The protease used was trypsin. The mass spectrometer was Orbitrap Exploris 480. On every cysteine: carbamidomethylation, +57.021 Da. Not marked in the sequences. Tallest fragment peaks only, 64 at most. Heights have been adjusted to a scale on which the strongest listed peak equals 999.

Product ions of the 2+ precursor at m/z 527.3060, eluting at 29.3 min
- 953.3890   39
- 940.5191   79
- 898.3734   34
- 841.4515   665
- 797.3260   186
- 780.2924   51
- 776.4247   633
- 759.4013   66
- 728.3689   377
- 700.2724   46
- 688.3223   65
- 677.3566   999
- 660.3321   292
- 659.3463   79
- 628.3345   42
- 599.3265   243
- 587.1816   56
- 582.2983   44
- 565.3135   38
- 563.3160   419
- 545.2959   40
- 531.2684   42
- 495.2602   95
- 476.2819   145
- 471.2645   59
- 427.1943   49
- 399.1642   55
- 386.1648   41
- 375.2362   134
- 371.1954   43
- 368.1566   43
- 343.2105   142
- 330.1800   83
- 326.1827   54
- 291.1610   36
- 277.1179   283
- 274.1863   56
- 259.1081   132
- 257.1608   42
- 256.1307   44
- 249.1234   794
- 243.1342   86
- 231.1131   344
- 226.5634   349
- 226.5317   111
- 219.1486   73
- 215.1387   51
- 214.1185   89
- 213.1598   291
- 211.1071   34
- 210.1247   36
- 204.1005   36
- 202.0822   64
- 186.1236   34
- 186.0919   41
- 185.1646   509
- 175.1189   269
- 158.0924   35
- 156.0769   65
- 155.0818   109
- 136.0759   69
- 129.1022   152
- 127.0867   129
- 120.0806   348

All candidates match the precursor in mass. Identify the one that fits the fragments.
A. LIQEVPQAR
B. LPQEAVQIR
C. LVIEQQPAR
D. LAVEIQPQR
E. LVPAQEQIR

Answer: C

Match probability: 99%
Interpreted peaks:
841.4515	y7
185.1646	a2
728.3689	y6
213.1598	b2
175.1189	y1
599.3265	y5
343.2105	y3
940.5191	y8
471.2645	y4
326.1827	y3-NH3
582.2983	y5-NH3
371.1954	int(IEQ)
368.1566	int(EQQ-H2O)
386.1648	int(EQQ)
158.0924	y1-NH3